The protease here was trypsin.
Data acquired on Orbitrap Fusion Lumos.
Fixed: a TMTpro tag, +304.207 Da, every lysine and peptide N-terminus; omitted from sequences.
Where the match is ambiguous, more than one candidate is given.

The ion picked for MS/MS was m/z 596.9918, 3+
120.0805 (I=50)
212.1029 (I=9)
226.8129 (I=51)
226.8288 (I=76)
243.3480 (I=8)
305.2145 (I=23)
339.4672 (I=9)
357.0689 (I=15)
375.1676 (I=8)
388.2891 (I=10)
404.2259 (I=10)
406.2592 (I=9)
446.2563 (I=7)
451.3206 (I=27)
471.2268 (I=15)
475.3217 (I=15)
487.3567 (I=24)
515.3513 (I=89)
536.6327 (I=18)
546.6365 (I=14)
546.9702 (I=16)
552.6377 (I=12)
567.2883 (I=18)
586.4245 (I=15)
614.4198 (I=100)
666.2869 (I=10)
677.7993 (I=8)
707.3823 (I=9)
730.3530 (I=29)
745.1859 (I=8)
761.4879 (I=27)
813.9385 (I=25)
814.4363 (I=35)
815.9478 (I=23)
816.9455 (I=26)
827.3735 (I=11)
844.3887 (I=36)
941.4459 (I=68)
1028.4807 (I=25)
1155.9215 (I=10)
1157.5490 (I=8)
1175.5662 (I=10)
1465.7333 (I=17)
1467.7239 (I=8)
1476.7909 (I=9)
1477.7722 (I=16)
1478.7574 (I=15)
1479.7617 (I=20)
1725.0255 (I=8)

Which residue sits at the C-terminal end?
R (arginine).

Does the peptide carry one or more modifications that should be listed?
No, nothing to report.

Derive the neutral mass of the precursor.
1787.954 Da, obtained as 3 × (m/z − 1.00728).

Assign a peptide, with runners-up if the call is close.
PLVFSPNYYQTR - very high

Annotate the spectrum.
immonium F	120.08
internal PN	212.10
intact tag	305.21
internal PNY	375.17
y(3)	404.23
y(7)++	471.23
a(2)	487.36
b(2)	515.35
y(4)	567.29
a(3)	586.42
b(3)	614.42
internal PNYYQ	666.29
y(5)	730.35
b(4)	761.49
y(6)-NH3	827.37
y(6)	844.39
y(7)	941.45
y(8)	1028.48

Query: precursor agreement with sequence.
The deviation from the calculated m/z of 596.9916 is +0.3 ppm.

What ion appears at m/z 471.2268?
What appears at m/z 471.2268 is y(7)++, namely the last 7 residues (PNYYQTR), charge 2+.

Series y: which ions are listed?
y3, y4, y5, y6, y7 and y8.